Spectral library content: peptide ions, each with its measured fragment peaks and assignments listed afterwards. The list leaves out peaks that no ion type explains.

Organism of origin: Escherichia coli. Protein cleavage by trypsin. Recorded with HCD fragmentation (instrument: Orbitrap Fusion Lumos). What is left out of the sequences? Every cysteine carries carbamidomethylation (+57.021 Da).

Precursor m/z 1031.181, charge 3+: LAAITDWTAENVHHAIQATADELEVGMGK
157.134	23% [a2]
185.129	37% [b2]
204.135	10% [y2]
256.167	75% [b3]
341.256	29% [a4]
369.251	14% [b4]
392.198	24% [y4]
491.267	17% [y5]
585.327	10% [b6]
620.310	10% [y6]
815.905	10% [b15^2]
862.437	12% [y8]
872.448	21% [b8]
903.947	13% [y17^2]
936.477	12% [b17^2]
969.807	18% [y27^3]
971.996	9% [b18^2]
977.463	17% [y9]
1010.503	11% [y19^2]
1025.178	13% [precursor-18^3]
1025.511	32% [precursor-17^3]
1048.501	13% [y10]
1075.024	16% [y20^2]
1110.543	33% [y21^2]
1149.549	20% [y11]
1161.067	46% [y22^2]
1220.587	18% [y12]
1254.106	36% [y23^2]
1311.620	43% [y24^2]
1348.645	22% [y13]
1353.638	15% [y25-17^2]
1362.144	100% [y25^2]
1418.686	12% [y26^2]
1454.205	11% [y27^2]
1461.728	11% [y14]
1532.767	10% [y15]
Conf.: 99%